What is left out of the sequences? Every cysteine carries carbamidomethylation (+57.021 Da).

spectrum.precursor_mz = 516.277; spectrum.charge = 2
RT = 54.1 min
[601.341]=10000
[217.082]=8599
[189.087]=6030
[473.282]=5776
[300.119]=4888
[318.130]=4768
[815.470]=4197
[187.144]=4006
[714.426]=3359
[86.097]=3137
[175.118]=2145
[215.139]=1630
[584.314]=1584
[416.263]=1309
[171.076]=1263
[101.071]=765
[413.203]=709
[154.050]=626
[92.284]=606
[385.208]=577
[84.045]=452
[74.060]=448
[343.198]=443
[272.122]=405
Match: SETIQGGALR
Conf.: near certain
Lower-ranked matches: none
Modified residues: none; Backbone bonds with an ion: 6 of 9; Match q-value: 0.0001; Precursor neutral mass: 1030.539 Da
Fragment assignments:
y6: 601.341
b2: 217.082
a2: 189.087
y5: 473.282
b3-H2O: 300.119
b3: 318.130
y8: 815.470
internal TI-CO: 187.144
y7: 714.426
L/I immonium: 86.097
y1: 175.118
internal TI: 215.139
y6-NH3: 584.314
y4: 416.263
Q immonium: 101.071
b4-H2O: 413.203
E-H2O immonium: 84.045
T immonium: 74.060
internal TIQ: 343.198

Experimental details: Experimental condition: organism: Thalassiosira pseudonana; strain: CCMP1335; material: whole cells; treatment: zinc added (no cobalt); time: log phase; medium: EDTA-buffered trace metal seawater medium. Peptides were generated by digestion with trypsin. The peptides were measured on Q Exactive.